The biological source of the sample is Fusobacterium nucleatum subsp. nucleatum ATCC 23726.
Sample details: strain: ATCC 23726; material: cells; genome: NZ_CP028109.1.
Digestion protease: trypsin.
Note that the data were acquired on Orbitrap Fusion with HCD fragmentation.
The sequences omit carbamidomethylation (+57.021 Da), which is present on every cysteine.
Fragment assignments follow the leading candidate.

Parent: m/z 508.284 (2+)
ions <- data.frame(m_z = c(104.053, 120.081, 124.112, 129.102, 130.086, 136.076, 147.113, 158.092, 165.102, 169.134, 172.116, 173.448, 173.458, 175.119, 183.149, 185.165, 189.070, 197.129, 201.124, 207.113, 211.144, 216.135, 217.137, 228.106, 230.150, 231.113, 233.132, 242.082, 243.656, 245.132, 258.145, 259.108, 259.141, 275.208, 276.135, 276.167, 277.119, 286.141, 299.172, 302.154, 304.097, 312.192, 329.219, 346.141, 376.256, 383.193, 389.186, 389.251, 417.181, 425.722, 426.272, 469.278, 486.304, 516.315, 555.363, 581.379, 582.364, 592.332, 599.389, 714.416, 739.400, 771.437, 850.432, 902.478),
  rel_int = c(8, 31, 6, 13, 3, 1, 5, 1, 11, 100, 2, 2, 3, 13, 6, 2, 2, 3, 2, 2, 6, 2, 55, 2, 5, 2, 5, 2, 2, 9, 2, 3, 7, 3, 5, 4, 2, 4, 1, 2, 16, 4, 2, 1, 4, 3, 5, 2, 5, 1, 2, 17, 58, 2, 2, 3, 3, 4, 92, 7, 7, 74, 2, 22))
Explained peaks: imm(M) = 104.05; y1-17 = 158.09; y1 = 175.12; int. IP-28 = 183.15; int. MG = 189.07; int. IP = 211.14; a2 = 217.14; y4^2 = 243.66; b2 = 245.13; y2-17 = 259.14; y2 = 276.17; int. GDI = 286.14; b3 = 302.15; int. MGD = 304.10; int. PIT = 312.19; int. GDIP = 383.19; a4 = 389.19; y3 = 389.25; b4 = 417.18; y4-17 = 469.28; y4 = 486.30; y5-18 = 581.38; y5-17 = 582.36; y5 = 599.39; y6 = 714.42; y7 = 771.44; y8 = 902.48
Possible peptides:
1. LMGDIPITR (prob. 99%)
Elemental formula: C44H78N12O13S; Monoisotopic mass: 1014.5532 Da; Intensity explained: 64%; Bond coverage: 8 of 8; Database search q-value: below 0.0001; From protein: UDP-N-acetylmuramoyl-L-alanyl-D-glutamate--2,6-diaminopimelate ligase (murE, Q8R635); Protein positions: 122-130; Precursor neutral mass: 1014.553 Da; Order taken from the database: none